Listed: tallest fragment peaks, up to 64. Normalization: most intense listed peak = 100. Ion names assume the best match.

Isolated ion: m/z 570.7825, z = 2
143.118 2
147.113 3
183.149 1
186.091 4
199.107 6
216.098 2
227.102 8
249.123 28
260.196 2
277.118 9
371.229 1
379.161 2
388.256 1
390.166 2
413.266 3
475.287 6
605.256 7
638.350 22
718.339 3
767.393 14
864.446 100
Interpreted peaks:
mz,ion
147.11,y1 +K
260.20,y2 +I
388.26,y3 +Q
475.29,y4 +S
638.35,y5 +Y
767.39,y6 +E
864.45,y7 +P
277.12,b2 +FE
371.23,y3-17
249.12,a2
199.11,internal EP-28
216.10,internal SQ
227.10,internal EP
379.16,internal YSQ
390.17,internal PEY
605.26,internal PEYSQ
718.34,internal PEYSQI
Possible peptides:
- FEPEYSQIK | near certain
Modified residues: none
Organism: Mus musculus
Residues whose order the peaks leave open: F1-E2

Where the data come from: Taxon: Mus musculus. Sample conditions: material: RNA pull-down eluate from differentiated neuronal cell lysate; extract: desthiobiotinylated RNA affinity purification. Protease: trypsin. MS instrument: Q Exactive HF. Fragment peaks have been charge-reduced to 1+ wherever their charge could be determined.